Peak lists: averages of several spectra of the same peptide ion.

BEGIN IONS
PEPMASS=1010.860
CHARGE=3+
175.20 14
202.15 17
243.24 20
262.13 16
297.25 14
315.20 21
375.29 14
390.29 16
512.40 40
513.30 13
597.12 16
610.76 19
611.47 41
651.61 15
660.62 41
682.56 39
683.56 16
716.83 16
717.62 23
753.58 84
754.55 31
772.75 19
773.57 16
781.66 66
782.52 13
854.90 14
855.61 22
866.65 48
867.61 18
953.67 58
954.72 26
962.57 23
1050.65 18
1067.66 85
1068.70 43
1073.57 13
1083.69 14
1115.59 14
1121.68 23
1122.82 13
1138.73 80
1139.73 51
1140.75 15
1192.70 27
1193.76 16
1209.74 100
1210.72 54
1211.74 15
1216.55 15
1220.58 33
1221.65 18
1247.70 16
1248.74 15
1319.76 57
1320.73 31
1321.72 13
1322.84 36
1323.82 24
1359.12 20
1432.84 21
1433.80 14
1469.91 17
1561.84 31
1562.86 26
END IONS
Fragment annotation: y12+ = 1209.74 | y10+ = 1067.66 | y7+ = 753.58 | y11+ = 1138.73 | b14++ = 781.66 | y9+ = 953.67 | b12+ = 1319.76 | y8+ = 866.65 | y10+ iso1 = 1068.70 | y5+ = 611.47 | b12++ = 660.62 | y4+ = 512.40 | y6+ = 682.56 | y13+ = 1322.84 | b11+ = 1220.58 | b12+ iso1 = 1320.73 | b14+ = 1561.84 | y7+ iso1 = 754.55 | y12-NH3+ or a11+ = 1192.70 | y9+ iso1 = 954.72 | b14+ iso1 = 1562.86 | y13+ iso1 = 1323.82 | y11-NH3+ = 1121.68 | b13+ = 1432.84 | b3+ = 315.20 | y25++ = 1359.12 | y8+ iso1 = 867.61 | y10-NH3+ = 1050.65 | b11+ iso1 = 1221.65 | b2+ = 202.15 | y14+ = 1469.91 | y6+ iso1 = 683.56 | y2+ = 262.13 | y22++ = 1216.55 | y20++ = 1115.59 | y1+ = 175.20 | b15++ = 854.90 | b13+ iso1 = 1433.80 | b3-H2O+ = 297.25 | y3+ = 375.29 | b10+ = 1073.57 | y4+ iso1 = 513.30 | y11-NH3+ iso1 = 1122.82
Peptide: NSIDAVSDRDFVLEFLAANSIAAVHLSR (confident)
Mods: none; Share of listed intensity explained: 77%; Cleavages seen: 22 of 27

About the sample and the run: Source organism: Zea mays. Ions fragmented via HCD. Fragments were measured at unit resolution, so match them within 0.5 m/z.